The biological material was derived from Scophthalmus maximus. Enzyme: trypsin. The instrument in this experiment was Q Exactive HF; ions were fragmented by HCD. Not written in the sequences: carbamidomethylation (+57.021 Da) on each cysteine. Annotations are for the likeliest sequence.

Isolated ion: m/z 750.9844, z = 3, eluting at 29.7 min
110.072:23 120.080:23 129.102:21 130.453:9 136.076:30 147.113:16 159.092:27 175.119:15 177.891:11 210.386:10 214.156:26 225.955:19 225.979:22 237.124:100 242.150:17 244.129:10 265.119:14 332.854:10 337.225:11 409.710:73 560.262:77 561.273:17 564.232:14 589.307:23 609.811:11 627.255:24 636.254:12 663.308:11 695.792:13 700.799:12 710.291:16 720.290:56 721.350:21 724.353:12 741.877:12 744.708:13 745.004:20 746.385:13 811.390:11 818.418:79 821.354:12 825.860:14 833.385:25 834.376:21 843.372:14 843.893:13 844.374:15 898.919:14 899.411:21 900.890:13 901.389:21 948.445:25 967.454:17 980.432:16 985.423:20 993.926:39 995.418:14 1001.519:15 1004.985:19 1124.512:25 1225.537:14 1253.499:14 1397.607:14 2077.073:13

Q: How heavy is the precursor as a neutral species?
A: First m/z − 1.00728, then × 3: 2249.931 Da.

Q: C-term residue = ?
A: Arginine [R].

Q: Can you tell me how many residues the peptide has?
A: Length: 18 residues.

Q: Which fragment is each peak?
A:
- 175.119: y1 +R
- 560.262: y4 +PQC
- 720.290: y5 +C
- 833.385: y6 +L
- 980.432: y7 +F
- 1124.512: y9 +GS
- 1225.537: y10 +T
- 843.372: y14^2
- 900.890: y15^2 +D
- 993.926: y16^2 +W
- 265.119: b2 +TY
- 564.232: b9^2
- 636.254: b11^2 +GS
- 834.376: y14-18^2
- 985.423: y16-17^2
- 1253.499: b11-18
- 627.255: b11-18^2
- 700.799: b12-18^2
- 237.124: a2
- 110.072: H immonium
- 120.080: F immonium
- 136.076: Y immonium
- 159.092: W immonium
- 901.389: y15^2 M+1

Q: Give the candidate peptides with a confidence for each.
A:
1. TYWDHADHTGSFLCPQCR [confident]

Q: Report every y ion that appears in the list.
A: y1, y4, y5, y6, y7, y9, y10, y14, y15 and y16.

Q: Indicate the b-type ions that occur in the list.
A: b2, b9 and b11.

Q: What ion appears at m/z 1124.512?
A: The identity of the m/z 1124.512 peak is y9: the last 9 residues (GSFLCPQCR), charge 1+.